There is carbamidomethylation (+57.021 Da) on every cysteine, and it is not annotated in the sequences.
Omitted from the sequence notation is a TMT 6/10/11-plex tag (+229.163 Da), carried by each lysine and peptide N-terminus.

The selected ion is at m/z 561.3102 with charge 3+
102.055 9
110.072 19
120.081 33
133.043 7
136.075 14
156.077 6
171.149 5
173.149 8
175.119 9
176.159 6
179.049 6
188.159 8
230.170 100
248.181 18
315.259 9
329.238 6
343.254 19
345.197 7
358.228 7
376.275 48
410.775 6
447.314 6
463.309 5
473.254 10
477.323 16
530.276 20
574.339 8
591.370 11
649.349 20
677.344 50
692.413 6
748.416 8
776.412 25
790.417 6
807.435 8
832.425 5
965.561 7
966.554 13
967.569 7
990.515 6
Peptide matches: {"QDGFVVDTNTK": 0.99}
Elemental formula: C68[13C]8H122N16[15N]2O24
Mass error: -0.0 ppm
Share of listed intensity explained: 65%
Cleavages seen: 10 of 10
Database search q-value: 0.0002
Measured neutral mass: 1680.909 Da
Order not shown by the fragments: none
Ions assigned:
mz,ion
120.08,imm(F)
230.17,intact tag
358.23,b1
376.28,y1
473.25,b2
477.32,y2
530.28,b3
574.34,y3-NH3
591.37,y3
649.35,a4
677.34,b4
692.41,y4
748.42,a5
776.41,b5
790.42,y5-NH3
807.44,y5
990.52,b7

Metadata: The sample was taken from Equus caballus. Recorded for this sample: material: saliva; mixed conditions: acute abdominal disease and healthy horses with pooled internal standard. The digestion used trypsin. Data acquired on Q Exactive Plus.